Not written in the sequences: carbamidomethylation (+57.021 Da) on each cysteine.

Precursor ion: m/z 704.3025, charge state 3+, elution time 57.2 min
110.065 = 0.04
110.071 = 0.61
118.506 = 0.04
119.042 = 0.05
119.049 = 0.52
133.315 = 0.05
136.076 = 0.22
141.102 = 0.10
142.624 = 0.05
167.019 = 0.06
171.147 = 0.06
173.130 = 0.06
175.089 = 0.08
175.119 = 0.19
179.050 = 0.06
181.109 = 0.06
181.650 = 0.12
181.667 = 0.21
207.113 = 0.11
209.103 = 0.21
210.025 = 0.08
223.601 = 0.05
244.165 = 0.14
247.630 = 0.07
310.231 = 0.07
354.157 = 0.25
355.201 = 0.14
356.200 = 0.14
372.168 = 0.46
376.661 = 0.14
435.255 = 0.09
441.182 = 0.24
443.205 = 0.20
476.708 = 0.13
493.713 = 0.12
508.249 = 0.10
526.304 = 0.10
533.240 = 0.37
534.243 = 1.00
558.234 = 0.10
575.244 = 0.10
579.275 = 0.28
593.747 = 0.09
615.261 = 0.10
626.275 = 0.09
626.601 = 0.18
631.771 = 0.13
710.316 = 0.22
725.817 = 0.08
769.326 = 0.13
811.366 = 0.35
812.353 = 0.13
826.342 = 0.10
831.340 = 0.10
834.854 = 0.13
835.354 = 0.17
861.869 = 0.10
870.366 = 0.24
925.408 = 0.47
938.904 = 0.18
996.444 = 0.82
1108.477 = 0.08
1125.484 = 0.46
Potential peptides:
1) AYHAMSSTHEANTMAMMAR 99%
Mods: none
Formula: C85H135N27O28S4
Bonds covered: 13 of 18
Order taken from the database: A1-Y2, S7-T8, A15-A18
Matched peaks:
110.065 = 0.04 "unknown"
110.071 = 0.61 "H immonium"
118.506 = 0.04 "unknown"
119.042 = 0.05 "unknown"
119.049 = 0.52 "unknown"
133.315 = 0.05 "unknown"
136.076 = 0.22 "Y immonium"
141.102 = 0.10 "unknown"
142.624 = 0.05 "unknown"
167.019 = 0.06 "unknown"
171.147 = 0.06 "unknown"
173.130 = 0.06 "unknown"
175.089 = 0.08 "unknown"
175.119 = 0.19 "y1"
179.050 = 0.06 "unknown"
181.109 = 0.06 "internal-HA-CO"
181.650 = 0.12 "unknown"
181.667 = 0.21 "unknown"
207.113 = 0.11 "a2"
209.103 = 0.21 "internal-HA"
210.025 = 0.08 "unknown"
223.601 = 0.05 "unknown"
244.165 = 0.14 "unknown"
247.630 = 0.07 "unknown"
310.231 = 0.07 "unknown"
354.157 = 0.25 "b3-H2O"
355.201 = 0.14 "unknown"
356.200 = 0.14 "unknown"
372.168 = 0.46 "b3"
376.661 = 0.14 "unknown"
435.255 = 0.09 "unknown"
441.182 = 0.24 "unknown"
443.205 = 0.20 "b4"
476.708 = 0.13 "unknown"
493.713 = 0.12 "b9++"
508.249 = 0.10 "unknown"
526.304 = 0.10 "unknown"
533.240 = 0.37 "unknown"
534.243 = 1.00 "unknown"
558.234 = 0.10 "b10++"
575.244 = 0.10 "unknown"
579.275 = 0.28 "y5"
593.747 = 0.09 "b11++"
615.261 = 0.10 "unknown"
626.275 = 0.09 "unknown"
626.601 = 0.18 "unknown"
631.771 = 0.13 "y11++"
710.316 = 0.22 "y6"
725.817 = 0.08 "y13++"
769.326 = 0.13 "y14++"
811.366 = 0.35 "y7"
812.353 = 0.13 "unknown"
826.342 = 0.10 "y15-NH3++"
831.340 = 0.10 "b8-H2O"
834.854 = 0.13 "y15++"
835.354 = 0.17 "y15++ M+1"
861.869 = 0.10 "y16-NH3++"
870.366 = 0.24 "y16++"
925.408 = 0.47 "y8"
938.904 = 0.18 "y17++"
996.444 = 0.82 "y9"
1108.477 = 0.08 "unknown"
1125.484 = 0.46 "y10"

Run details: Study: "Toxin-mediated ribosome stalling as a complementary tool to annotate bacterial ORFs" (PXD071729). The biological material was derived from Mycobacterium tuberculosis H37Rv. Peptides were produced with trypsin as the protease. For these measurements the instrument was Orbitrap Eclipse.